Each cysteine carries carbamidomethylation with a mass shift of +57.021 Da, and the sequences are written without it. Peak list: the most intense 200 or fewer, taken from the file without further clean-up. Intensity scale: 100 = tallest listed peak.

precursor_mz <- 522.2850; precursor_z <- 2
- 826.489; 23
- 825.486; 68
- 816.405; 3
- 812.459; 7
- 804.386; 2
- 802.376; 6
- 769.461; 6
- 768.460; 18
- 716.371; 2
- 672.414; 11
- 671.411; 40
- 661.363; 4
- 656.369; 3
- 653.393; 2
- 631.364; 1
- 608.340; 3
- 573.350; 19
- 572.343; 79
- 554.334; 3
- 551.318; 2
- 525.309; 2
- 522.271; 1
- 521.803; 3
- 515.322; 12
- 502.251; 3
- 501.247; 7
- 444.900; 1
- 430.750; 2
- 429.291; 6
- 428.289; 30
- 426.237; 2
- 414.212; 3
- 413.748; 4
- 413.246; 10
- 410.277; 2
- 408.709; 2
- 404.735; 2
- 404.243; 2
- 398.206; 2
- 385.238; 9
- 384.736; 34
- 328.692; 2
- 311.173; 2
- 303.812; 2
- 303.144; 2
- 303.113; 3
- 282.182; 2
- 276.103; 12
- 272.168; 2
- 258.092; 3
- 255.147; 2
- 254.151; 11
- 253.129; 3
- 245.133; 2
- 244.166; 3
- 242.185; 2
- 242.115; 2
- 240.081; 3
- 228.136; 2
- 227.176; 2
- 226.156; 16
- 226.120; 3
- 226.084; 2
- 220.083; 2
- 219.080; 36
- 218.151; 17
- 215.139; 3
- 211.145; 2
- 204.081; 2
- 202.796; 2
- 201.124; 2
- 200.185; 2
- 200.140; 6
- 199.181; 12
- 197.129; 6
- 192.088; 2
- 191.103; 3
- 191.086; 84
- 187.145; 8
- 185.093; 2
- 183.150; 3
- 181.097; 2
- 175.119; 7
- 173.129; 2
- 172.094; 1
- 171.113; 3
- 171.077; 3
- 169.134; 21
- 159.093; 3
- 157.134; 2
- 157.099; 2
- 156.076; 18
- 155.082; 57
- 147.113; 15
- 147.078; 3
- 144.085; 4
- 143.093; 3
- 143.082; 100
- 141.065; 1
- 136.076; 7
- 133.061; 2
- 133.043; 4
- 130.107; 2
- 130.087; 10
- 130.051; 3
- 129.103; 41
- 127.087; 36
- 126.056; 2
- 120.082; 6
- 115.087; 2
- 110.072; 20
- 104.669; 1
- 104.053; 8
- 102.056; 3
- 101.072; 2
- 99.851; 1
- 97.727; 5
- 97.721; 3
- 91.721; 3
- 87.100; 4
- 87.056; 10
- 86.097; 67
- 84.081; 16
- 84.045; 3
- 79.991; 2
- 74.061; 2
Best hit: SMGPVGSPIAK (very high)
Mods: none; Calculated mass: 1042.5481 Da; Precursor mass error: +7.0 ppm; Bonds covered: 8 of 10; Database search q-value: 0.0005; Peptide ends: one end was not made by the enzyme; Order not shown by the fragments: S1-M2, P8-I9
Annotated peaks: 147.113 [y1], 218.151 [y2], 428.289 [y4], 515.322 [y5], 572.343 [y6], 671.411 [y7], 768.460 [y8], 384.736 [y8++], 825.486 [y9], 413.246 [y9++], 219.080 [b2], 276.103 [b3], 129.103 [y1-H2O], 130.087 [y1-NH3], 200.140 [y2-H2O], 201.124 [y2-NH3], 410.277 [y4-H2O], 554.334 [y6-H2O], 404.243 [y9-H2O++], 404.735 [y9-NH3++], 258.092 [b3-H2O], 191.086 [a2], 127.087 [GP-CO internal], 155.082 [GP internal], 157.099 [VG internal], 169.134 [PV-CO internal], 183.150 [PI-CO internal], 185.093 [SP internal], 197.129 [PV internal], 211.145 [PI internal], 242.115 [GSP internal], 254.151 [GPV internal], 282.182 [PIA internal], 311.173 [GPVG internal], 551.318 [PVGSPI internal], 84.081 [imm. K-NH3], 86.097 [imm. L/I], 104.053 [imm. M], 87.100 [imm. L/I 13C], 130.107 [y1-H2O 13C], 192.088 [a2 13C], 220.083 [b2 13C], 385.238 [y8++ 13C], 413.748 [y9++ 13C], 429.291 [y4 13C], 573.350 [y6 13C], 672.414 [y7 13C], 769.461 [y8 13C], 826.489 [y9 13C]

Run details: Sample from Nematostella vectensis. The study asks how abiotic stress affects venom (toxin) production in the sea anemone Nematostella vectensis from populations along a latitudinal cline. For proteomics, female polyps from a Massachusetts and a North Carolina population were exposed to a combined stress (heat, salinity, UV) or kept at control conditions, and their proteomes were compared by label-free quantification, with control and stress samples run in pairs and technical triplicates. Sample details: material: whole polyps (3 females pooled); strain: North Carolina population; treatment: control (20 °C, normal conditions). Enzyme used for proteolysis: trypsin. Acquisition: HCD on Q Exactive.